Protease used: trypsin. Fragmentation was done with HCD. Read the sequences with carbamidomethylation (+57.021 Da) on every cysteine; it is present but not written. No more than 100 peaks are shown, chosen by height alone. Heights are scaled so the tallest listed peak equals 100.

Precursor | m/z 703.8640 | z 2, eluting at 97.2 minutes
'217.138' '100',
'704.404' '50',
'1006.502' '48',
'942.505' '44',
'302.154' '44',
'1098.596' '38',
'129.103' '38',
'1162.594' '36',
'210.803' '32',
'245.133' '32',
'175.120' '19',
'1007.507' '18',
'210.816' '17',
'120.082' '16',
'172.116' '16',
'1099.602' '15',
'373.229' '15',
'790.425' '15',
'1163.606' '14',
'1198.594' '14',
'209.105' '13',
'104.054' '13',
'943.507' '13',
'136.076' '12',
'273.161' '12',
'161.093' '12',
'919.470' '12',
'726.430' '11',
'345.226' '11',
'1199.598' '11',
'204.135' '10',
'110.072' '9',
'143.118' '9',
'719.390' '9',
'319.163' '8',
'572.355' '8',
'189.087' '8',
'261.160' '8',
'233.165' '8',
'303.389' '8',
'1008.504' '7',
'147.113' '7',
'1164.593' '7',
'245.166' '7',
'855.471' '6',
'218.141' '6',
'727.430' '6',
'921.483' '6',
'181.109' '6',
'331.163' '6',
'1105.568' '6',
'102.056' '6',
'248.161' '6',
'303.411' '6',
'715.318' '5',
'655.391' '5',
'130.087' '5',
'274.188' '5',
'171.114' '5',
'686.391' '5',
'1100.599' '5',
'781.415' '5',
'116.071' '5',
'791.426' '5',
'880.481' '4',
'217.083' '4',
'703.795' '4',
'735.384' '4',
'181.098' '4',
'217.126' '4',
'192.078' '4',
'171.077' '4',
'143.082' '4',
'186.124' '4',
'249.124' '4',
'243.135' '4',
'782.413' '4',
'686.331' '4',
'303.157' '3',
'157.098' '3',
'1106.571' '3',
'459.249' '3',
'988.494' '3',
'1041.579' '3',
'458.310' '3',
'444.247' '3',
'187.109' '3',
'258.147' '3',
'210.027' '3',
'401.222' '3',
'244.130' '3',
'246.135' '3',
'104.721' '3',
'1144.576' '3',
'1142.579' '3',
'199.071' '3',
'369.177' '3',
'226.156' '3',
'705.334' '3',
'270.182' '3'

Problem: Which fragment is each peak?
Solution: y1 +R 175.120, y2 +V 274.188, y3 +A 345.226, y4 +L 458.310, y5 +N 572.355, y6 +M(ox) 719.390, y7 +A 790.425, y8 +E 919.470, y9 +S 1006.502, y10 +V 1105.568, y11 +G 1162.594, b2 +MI 245.133, b3 +G 302.154, b4 +V 401.222, y6-CH4SO 655.391, y7-CH4SO 726.430, y8-CH4SO 855.471, y9-CH4SO 942.505, y9-H2O 988.494, y10-CH4SO 1041.579, y11-CH4SO 1098.596, y11-H2O 1144.576, a2 217.138, a4 373.229, internal GVS 244.130, internal IGV 270.182, imm E 102.056, imm M 104.054, a2 M+1 218.141, b2 M+1 246.135, b3 M+1 303.157, y7-CH4SO M+1 727.430, y7 M+1 791.426, y9-CH4SO M+1 943.507, y9 M+1 1007.507, y9 M+2 1008.504, y11-CH4SO M+1 1099.602, y11-CH4SO M+2 1100.599, y10 M+1 1106.571, y11 M+1 1163.606

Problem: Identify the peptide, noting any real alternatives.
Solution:
1. MIGVSEAM(ox)NLAVR (prob. 99%)

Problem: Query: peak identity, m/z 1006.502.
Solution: The identity of the m/z 1006.502 peak is y9: the last 9 residues (SEAMNLAVR), charge 1+.

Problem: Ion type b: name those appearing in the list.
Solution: b2, b3 and b4.

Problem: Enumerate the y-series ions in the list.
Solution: y1, y2, y3, y4, y5, y6, y7, y8, y9, y10 and y11.

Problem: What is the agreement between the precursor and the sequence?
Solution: The m/z should be 703.8602 in theory, so the error is +5.5 ppm.